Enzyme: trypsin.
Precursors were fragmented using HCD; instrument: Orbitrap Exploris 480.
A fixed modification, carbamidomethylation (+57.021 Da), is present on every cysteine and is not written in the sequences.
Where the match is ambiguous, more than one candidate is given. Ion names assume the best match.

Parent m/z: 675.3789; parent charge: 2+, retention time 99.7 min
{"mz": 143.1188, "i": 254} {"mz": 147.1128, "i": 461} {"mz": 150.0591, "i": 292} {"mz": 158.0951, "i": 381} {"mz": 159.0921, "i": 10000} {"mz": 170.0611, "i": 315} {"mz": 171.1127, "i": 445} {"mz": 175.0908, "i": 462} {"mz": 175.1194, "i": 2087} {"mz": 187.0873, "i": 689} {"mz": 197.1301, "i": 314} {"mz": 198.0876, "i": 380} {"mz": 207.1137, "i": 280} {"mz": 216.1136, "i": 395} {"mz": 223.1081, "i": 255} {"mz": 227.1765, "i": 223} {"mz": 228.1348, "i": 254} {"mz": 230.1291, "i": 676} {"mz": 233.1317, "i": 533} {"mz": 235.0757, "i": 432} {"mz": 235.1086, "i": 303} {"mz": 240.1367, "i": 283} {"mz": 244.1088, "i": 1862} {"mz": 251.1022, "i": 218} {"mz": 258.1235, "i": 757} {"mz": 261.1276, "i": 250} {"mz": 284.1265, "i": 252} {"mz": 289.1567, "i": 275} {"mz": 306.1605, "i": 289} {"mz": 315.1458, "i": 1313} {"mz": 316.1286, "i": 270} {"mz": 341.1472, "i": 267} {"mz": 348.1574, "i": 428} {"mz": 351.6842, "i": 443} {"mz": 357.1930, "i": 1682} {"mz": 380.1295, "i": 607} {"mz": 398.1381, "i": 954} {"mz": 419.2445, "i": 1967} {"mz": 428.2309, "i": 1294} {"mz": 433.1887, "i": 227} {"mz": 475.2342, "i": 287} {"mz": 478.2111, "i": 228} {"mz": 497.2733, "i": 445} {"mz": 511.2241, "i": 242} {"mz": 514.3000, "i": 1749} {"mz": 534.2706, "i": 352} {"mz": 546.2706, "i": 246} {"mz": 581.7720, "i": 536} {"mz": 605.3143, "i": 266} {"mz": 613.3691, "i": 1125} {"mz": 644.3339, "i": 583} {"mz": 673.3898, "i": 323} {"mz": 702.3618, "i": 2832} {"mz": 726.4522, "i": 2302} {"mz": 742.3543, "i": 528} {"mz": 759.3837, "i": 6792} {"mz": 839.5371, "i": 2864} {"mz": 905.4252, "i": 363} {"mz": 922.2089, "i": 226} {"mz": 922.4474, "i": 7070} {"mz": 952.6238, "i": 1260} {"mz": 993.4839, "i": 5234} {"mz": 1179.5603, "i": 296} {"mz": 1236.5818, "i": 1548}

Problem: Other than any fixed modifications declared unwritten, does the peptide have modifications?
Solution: Reportable modification: yes; oxidation on M3.

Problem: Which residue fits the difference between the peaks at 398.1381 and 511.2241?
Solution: Subtraction gives 113.0860, which matches the residue mass of leucine or isoleucine (L/I) (113.0841).

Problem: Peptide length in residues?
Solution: It has 11 residues.

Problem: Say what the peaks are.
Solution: y1-NH3 = 158.0951; y1 = 175.1194; a2 = 223.1081; b2 = 251.1022; int(SM[+15.9949]I) = 348.1574; b3-H2O = 380.1295; b3 = 398.1381; y4-NH3 = 497.2733; b4 = 511.2241; y4 = 514.3000; y5 = 613.3691; b6-CH4SO = 673.3898; y6 = 726.4522; y7 = 839.5371; y8 = 952.6238

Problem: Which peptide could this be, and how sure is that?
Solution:
- YSM[+15.9949]ILLVPIER, firm, 99%
Looks chimeric with: IGWAYGPADLMR [z=2] - b2 = 171.1127; y2 = 306.1605; b3 = 357.1930; y3 = 419.2445; b4 = 428.2309; y4 = 534.2706; y6 = 702.3618; y7 = 759.3837; y8 = 922.4474; y9 = 993.4839; y10 = 1179.5603; y11 = 1236.5818